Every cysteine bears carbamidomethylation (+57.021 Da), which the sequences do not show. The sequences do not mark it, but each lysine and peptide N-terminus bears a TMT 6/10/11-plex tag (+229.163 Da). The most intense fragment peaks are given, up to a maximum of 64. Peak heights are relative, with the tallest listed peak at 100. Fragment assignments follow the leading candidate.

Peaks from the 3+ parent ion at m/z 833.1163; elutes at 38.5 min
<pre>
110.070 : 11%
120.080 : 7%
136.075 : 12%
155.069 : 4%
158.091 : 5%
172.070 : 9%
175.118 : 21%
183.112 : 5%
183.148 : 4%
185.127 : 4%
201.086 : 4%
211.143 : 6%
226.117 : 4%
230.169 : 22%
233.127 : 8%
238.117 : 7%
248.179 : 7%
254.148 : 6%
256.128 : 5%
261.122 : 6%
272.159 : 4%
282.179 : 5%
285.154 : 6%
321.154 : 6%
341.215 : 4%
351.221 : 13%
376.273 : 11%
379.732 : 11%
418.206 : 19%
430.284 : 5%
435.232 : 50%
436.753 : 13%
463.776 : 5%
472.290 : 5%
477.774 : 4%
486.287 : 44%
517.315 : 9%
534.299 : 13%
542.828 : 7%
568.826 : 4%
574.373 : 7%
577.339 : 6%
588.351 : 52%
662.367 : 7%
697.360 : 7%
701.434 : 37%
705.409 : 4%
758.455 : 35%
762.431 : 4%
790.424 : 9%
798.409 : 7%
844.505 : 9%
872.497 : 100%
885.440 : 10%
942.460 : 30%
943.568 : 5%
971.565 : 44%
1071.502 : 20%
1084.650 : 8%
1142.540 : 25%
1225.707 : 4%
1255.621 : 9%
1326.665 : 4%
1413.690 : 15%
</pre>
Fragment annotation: immonium Y = 136.075, y1-NH3 = 158.091, internal GN = 172.070, y1 = 175.118, internal AL = 185.127, internal AE = 201.086, tag ion = 230.169, internal PY-CO = 233.127, internal LSA-H2O = 254.148, internal PY = 261.122, internal LSA = 272.159, internal LGN = 285.154, y2-NH3 = 321.154, y3-NH3 = 418.206, b2 = 430.284, y3 = 435.232, b3 = 517.315, y4 = 534.299, b4 = 588.351, y5 = 697.360, b5 = 701.434, b6 = 758.455, y6 = 798.409, a7 = 844.505, b7 = 872.497, y7 = 885.440, y8 = 942.460, a8 = 943.568, b8 = 971.565, y9 = 1071.502, b9 = 1084.650, y10 = 1142.540, y11 = 1255.621, y12 = 1326.665, y13 = 1413.690
Leading candidate: SLSALGNVISALAEGSTYVPYR - 99%
Calculated monoisotopic mass: 2496.3427 Da
Precursor error: -6.3 ppm
Cleavages seen: 19 of 21
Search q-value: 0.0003
Observed mass: 2496.327 Da
Order not shown by the fragments: S1-L2, P20-Y21

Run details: Digestion: trypsin. Fragmentation: HCD.